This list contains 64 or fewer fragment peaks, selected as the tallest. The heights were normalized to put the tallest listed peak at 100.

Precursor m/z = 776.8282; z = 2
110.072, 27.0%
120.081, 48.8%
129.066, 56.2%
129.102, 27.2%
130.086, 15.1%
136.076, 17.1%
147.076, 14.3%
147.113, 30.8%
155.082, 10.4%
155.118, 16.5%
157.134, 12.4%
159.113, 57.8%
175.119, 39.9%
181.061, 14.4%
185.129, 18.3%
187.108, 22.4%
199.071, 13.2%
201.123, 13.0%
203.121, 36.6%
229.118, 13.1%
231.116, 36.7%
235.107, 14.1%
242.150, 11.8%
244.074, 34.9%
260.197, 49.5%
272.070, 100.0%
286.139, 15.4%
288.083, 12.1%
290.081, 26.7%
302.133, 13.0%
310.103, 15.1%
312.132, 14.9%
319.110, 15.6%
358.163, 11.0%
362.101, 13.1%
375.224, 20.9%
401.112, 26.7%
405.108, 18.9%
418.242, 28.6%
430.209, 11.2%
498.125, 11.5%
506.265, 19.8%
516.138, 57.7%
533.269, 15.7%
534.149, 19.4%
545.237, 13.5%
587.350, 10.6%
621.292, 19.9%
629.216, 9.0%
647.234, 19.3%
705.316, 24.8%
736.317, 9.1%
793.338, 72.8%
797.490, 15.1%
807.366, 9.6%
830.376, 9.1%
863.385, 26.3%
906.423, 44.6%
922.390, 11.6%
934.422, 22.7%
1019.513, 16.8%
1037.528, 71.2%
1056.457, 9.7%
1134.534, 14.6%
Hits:
1. EC(cam)EDLLGDDMDLK - firm, 99%
PTMs: carbamidomethylation on C2
Calculated mass: 1551.6433 Da
Precursor error: -0.9 ppm
Explained intensity: 43%
Backbone bonds with an ion: 11 of 12
Neutral mass: 1551.642 Da
Order taken from the database: E1-C2
Labelled peaks:
  129.102 y1-H2O
  130.086 y1-NH3
  147.113 y1
  260.197 y2
  272.070 b2-H2O
  286.139 int(LGD)
  288.083 int(GDD)
  290.081 b2
  358.163 int(EDL)
  362.101 int(DDM)
  375.224 y3
  401.112 b3-H2O
  405.108 int(C(cam)ED)
  506.265 y4
  516.138 b4-H2O
  534.149 b4
  621.292 y5
  647.234 b5
  736.317 y6
  793.338 y7
  906.423 y8
  1019.513 y9
  1134.534 y10

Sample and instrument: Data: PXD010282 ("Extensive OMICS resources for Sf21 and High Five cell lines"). The study covers Spodoptera frugiperda and Trichoplusia ni. Sample details: strain: Sf21; material: cells; extract: tryptic peptides, high pH reversed-phase prefractionated; method: MaxQuant Andromeda peak list, HCD FTMS. Proteins were cut into peptides with trypsin. Note that fragments of known charge are reported as if singly charged.